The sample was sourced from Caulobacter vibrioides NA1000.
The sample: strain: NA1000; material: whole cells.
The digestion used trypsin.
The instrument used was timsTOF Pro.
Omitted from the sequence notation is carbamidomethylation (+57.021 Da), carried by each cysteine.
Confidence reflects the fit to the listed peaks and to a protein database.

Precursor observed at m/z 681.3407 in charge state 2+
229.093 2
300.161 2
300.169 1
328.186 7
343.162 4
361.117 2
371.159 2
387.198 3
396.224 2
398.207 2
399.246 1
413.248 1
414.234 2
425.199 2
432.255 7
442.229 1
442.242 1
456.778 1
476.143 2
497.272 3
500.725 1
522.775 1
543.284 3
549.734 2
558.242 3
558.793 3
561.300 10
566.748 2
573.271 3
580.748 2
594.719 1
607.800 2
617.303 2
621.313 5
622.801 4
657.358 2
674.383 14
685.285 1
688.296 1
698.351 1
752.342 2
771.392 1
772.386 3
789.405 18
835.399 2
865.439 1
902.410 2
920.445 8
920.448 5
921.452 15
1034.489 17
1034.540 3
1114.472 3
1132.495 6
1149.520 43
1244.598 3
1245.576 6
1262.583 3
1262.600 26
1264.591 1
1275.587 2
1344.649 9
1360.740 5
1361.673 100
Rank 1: VLDNMDIEKER 99%
Elemental formula: C56H96N16O21S
Monoisotopic mass: 1360.6657 Da
Error: +0.9 ppm
Matched intensity: 74%
Bond coverage: 8 of 10
Source protein: Elongation factor 4 (lepA, B8H2Z7)
Protein positions: 45-55
Precursor neutral mass: 1360.667 Da
Fragment matches:
229.093 2 unassigned
300.161 2 unassigned
300.169 1 unassigned
328.186 7 b3
343.162 4 internal-LDN
361.117 2 internal-DNM
371.159 2 unassigned
387.198 3 unassigned
396.224 2 unassigned
398.207 2 unassigned
399.246 1 unassigned
413.248 1 unassigned
414.234 2 a4
425.199 2 b4-17
432.255 7 y3
442.229 1 b4
442.242 1 unassigned
456.778 1 unassigned
476.143 2 internal-DNMD
497.272 3 unassigned
500.725 1 unassigned
522.775 1 unassigned
543.284 3 y4-18
549.734 2 unassigned
558.242 3 unassigned
558.793 3 unassigned
561.300 10 y4
566.748 2 y9-17(2+)
573.271 3 b5
580.748 2 unassigned
594.719 1 unassigned
607.800 2 unassigned
617.303 2 unassigned
621.313 5 unassigned
622.801 4 y10-18(2+)
657.358 2 y5-17
674.383 14 y5
685.285 1 unassigned
688.296 1 b6
698.351 1 unassigned
752.342 2 unassigned
771.392 1 y6-18
772.386 3 y6-17
789.405 18 y6
835.399 2 unassigned
865.439 1 unassigned
902.410 2 unassigned
920.445 8 unassigned
920.448 5 y7
921.452 15 unassigned
1034.489 17 y8
1034.540 3 unassigned
1114.472 3 unassigned
1132.495 6 y9-17
1149.520 43 y9
1244.598 3 y10-18
1245.576 6 y10-17
1262.583 3 unassigned
1262.600 26 y10
1264.591 1 unassigned
1275.587 2 unassigned
1344.649 9 unassigned
1360.740 5 unassigned
1361.673 100 p